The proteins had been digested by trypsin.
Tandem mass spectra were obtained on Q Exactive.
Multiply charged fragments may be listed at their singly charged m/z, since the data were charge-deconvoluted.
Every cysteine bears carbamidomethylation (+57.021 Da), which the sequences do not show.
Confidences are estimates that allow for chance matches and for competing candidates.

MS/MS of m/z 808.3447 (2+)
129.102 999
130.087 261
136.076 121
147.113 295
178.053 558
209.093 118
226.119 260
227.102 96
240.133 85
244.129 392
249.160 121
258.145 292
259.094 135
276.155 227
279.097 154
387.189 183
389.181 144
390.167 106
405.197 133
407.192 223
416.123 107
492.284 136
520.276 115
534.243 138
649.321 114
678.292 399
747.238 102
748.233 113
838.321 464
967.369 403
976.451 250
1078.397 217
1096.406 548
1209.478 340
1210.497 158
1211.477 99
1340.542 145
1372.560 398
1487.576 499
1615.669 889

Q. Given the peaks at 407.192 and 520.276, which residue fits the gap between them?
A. The residue matching the gap of 113.084 is leucine or isoleucine (L/I), residue mass 113.084.

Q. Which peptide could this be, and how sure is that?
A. KDYLEECGSEEEK
Match probability: 99%
Other possibilities: n/a

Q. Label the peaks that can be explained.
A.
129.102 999 y1-H2O
130.087 261 y1-NH3
136.076 121 immonium Y
147.113 295 y1
178.053 558 unknown
209.093 118 unknown
226.119 260 b2-H2O
227.102 96 b2-NH3
240.133 85 unknown
244.129 392 b2
249.160 121 unknown
258.145 292 y2-H2O
259.094 135 internal EE
276.155 227 y2
279.097 154 internal DY
387.189 183 y3-H2O
389.181 144 b3-H2O
390.167 106 b3-NH3
405.197 133 y3
407.192 223 b3
416.123 107 unknown
492.284 136 a4
520.276 115 b4
534.243 138 y4
649.321 114 b5
678.292 399 y6
747.238 102 unknown
748.233 113 unknown
838.321 464 y7
967.369 403 y8
976.451 250 unknown
1078.397 217 y9-H2O
1096.406 548 y9
1209.478 340 y10
1210.497 158 unknown
1211.477 99 b10
1340.542 145 b11
1372.560 398 y11
1487.576 499 y12
1615.669 889 prec

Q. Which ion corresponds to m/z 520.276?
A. The peak at m/z 520.276 is assigned to b4, which represents the first 4 residues (KDYL), charge 1+.

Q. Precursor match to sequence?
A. Theoretical m/z 808.3432; mass error +1.8 ppm.